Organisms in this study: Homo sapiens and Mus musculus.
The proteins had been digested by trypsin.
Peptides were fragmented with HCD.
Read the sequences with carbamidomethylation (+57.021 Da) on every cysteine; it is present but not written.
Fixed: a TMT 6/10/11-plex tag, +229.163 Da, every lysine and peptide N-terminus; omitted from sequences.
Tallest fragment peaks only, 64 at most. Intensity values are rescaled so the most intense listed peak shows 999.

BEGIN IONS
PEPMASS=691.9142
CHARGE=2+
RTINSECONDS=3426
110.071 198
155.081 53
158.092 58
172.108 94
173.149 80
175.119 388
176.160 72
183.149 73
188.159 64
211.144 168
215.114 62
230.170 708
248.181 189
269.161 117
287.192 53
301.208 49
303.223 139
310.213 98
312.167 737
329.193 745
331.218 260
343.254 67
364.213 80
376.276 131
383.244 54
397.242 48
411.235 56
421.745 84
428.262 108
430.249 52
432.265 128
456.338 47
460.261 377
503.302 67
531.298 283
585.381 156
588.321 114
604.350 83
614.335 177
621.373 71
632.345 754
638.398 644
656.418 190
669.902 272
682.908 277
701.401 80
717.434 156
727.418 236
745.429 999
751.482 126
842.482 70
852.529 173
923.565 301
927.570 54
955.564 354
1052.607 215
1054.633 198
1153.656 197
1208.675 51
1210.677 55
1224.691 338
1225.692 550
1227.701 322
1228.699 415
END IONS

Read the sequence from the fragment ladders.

The precursor is at m/z 691.9142, its charge is 2+, and its neutral mass is 1381.814 Da.

The y ions, taken from the C-terminus, build up from water plus a proton (19.018):
y1 175.119: +156.101 = R
y3 329.193: +154.074 = a mass that would fit G + P
y4 428.262: +99.069 = V
y6 638.398: +210.136 = a mass that would fit L/I + P
y7 751.482: +113.084 = L/I
y8 852.529: +101.047 = T
y9 923.565: +71.036 = A
y10 1052.607: +129.042 = E
The last y ion falls 330.21 short of MH+, which corresponds to T with the terminal +229.16

b series from the N-terminal end, starting value H+ (1.007):
b1 331.218: +330.211 = T with the terminal +229.16
b2 460.261: +129.043 = E
b3 531.298: +71.037 = A
b4 632.345: +101.047 = T
b5 745.429: +113.084 = L/I
b6 842.482: +97.053 = P
b7 955.564: +113.082 = L/I
b8 1054.633: +99.069 = V
Remainder from the last b ion to MH+ minus water: 310.18 = a gap of unknown composition

Combined: TEATLPLV[gap 154.074]R. These steps give only the mass of each gap. L = Leu or Ile.

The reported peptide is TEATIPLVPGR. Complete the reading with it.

- PG: calculated 154.074, observed 154.074
Whole peptide: calculated 1381.813 Da, measured 1381.814.

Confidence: 99%
Fragment matches:
b5: 745.429
b4: 632.345
y3: 329.193
y3-NH3: 312.167
tag ion: 230.170
y6: 638.398
y1: 175.119
b2: 460.261
b7: 955.564
y9: 923.565
b3: 531.298
p-H2O++: 682.908
b1: 331.218
b5-H2O: 727.418
y10: 1052.607
b8: 1054.633
b4-H2O: 614.335
y8: 852.529
internal IP: 211.144
a5: 717.434
a1: 303.223
a2: 432.265
y7: 751.482
y4: 428.262
internal PLV: 310.213
a4: 604.350
internal IP-CO: 183.149
y6-NH3: 621.373
b6: 842.482
a3: 503.302
y2-NH3: 215.114
y1-NH3: 158.092
y4-NH3: 411.235
a7: 927.570
internal PG: 155.081